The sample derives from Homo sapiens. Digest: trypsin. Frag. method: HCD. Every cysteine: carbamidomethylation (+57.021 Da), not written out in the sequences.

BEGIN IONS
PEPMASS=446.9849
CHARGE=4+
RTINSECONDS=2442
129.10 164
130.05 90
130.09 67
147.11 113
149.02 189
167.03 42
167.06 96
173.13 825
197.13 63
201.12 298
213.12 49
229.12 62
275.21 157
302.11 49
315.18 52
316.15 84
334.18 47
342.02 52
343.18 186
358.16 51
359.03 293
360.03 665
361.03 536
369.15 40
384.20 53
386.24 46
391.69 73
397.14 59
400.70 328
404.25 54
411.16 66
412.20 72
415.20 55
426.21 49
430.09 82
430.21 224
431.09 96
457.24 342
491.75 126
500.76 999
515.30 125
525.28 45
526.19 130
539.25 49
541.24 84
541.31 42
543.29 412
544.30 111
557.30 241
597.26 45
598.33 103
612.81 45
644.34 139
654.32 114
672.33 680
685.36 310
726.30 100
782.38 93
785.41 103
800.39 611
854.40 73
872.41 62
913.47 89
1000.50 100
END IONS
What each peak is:
147.11,y1
275.21,y2
404.25,y3
541.31,y4
598.33,y5
685.36,y6
343.18,y6++
800.39,y7
400.70,y7++
913.47,y8
457.24,y8++
1000.50,y9
500.76,y9++
557.30,y10++
315.18,b2
430.21,b3
543.29,b4
672.33,b5
785.41,b6
129.10,y1-H2O
130.09,y1-NH3
386.24,y3-H2O
782.38,y7-H2O
391.69,y7-H2O++
491.75,y9-H2O++
612.81,y11-H2O++
412.20,b3-H2O
525.28,b4-H2O
515.30,a4
644.34,a5
173.13,IS-CO internal
201.12,IS internal
229.12,DL internal
302.11,WD internal
316.15,SLD internal
358.16,DLE internal
397.14,DSGH internal
411.16,SGHE internal
415.20,WDL internal
Rank 1: KWDLEISLDSGHEKK
Probability correct: 0.99
Elemental formula: C79H125N21O26; Cleavages seen: 13 of 14; Protein's organism: Homo sapiens